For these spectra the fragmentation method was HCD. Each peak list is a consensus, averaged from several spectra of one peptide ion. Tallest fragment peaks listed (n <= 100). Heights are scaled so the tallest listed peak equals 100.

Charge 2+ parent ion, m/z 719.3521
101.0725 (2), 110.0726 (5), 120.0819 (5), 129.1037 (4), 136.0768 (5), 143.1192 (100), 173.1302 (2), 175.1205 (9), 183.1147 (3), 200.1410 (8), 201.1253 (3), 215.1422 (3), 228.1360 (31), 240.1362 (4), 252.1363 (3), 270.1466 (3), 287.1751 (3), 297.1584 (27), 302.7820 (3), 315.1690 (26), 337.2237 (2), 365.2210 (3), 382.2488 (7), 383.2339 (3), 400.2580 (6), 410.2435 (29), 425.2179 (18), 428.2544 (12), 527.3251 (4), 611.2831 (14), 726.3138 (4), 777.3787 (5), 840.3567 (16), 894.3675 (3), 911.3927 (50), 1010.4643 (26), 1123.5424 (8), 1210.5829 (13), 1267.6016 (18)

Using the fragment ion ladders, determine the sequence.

For precursor m/z 719.3521 and charge 2+: neutral mass 1436.690 Da.

y series | from C-terminus | start H2O + H+ (19.018):
y1 175.1205: +156.1027 = R
y3 425.2179: +250.0974 = tentatively C + F, or S + Y, order unknown
y? 611.2831: +186.0652 = tentatively W, or A + D, or E + G, order unknown
y? 726.3138: +115.0307 = D
y? 840.3567: +114.0429 = N
y? 911.3927: +71.0360 = A
y? 1010.4643: +99.0716 = V
y? 1123.5424: +113.0781 = L/I
y? 1210.5829: +87.0405 = S
y? 1267.6016: +57.0187 = G
The whole peptide (MH+) lies 170.10 above the last y ion, matching tentatively A + V, or G + L/I, order unknown

Reading the b ions from the N-terminus, with a proton (1.007) as the start:
b2 228.1360: +227.1287 = tentatively A + R, or L/I + N, or Q + V, order unknown
b3 315.1690: +87.0330 = S
b4 428.2544: +113.0854 = L/I
b5 527.3251: +99.0707 = V

Together the steps give <170.10>GSLVAND<186.0652><250.0974>R, with each open stretch written as its mass. L stands for leucine or isoleucine, which have the same mass.

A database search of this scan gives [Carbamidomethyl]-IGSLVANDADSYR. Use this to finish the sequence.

170.10 Da is [Carbamidomethyl]-I, whose residues add up to 170.106.
186.0652 Da is AD, whose residues add up to 186.064.
250.0974 Da is SY, whose residues add up to 250.095.
Peptide mass: 1436.690 Da (calculated).

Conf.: secure
Ions assigned: 136.0768 -> imm Y, 143.1192 -> a1, 173.1302 -> int(SL-CO), 175.1205 -> y1, 183.1147 -> int(SL-H2O), 200.1410 -> a2, 201.1253 -> int(SL), 228.1360 -> b2, 287.1751 -> a3, 297.1584 -> b3-H2O, 315.1690 -> b3, 400.2580 -> a4, 410.2435 -> b4-H2O, 425.2179 -> y3, 428.2544 -> b4, 527.3251 -> b5, 611.2831 -> y5, 726.3138 -> y6, 840.3567 -> y7, 894.3675 -> y8-NH3, 911.3927 -> y8, 1010.4643 -> y9, 1123.5424 -> y10, 1210.5829 -> y11, 1267.6016 -> y12